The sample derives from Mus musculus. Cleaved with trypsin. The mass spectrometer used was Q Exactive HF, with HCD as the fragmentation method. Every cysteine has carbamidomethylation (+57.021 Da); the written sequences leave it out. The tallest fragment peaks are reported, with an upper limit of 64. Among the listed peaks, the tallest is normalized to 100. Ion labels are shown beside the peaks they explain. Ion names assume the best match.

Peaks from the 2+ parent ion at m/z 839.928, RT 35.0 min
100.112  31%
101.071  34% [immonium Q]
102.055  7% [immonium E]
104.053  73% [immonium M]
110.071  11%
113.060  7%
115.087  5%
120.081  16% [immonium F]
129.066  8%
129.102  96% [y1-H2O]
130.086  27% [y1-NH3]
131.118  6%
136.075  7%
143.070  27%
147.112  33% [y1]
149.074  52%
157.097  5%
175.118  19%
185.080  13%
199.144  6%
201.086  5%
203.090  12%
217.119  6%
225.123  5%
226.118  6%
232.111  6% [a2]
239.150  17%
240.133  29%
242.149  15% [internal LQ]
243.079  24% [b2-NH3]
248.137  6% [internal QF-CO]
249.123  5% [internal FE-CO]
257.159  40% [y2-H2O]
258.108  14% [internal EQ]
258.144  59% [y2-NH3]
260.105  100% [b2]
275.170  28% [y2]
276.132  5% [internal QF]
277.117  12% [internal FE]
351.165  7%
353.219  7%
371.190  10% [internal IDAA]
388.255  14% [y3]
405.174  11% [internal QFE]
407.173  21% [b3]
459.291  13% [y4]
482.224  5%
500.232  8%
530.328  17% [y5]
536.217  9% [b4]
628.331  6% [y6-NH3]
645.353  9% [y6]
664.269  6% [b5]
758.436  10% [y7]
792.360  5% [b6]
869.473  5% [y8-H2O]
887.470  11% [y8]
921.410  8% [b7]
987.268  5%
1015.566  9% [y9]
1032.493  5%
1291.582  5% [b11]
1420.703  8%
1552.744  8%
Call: MQFEQKEIDAALQK (99%)
Modified residues: none
Formula: C73H119N19O24S
Share of listed intensity explained: 70%
Backbone bonds with an ion: 12 of 13
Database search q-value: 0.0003
Neutral mass: 1677.841 Da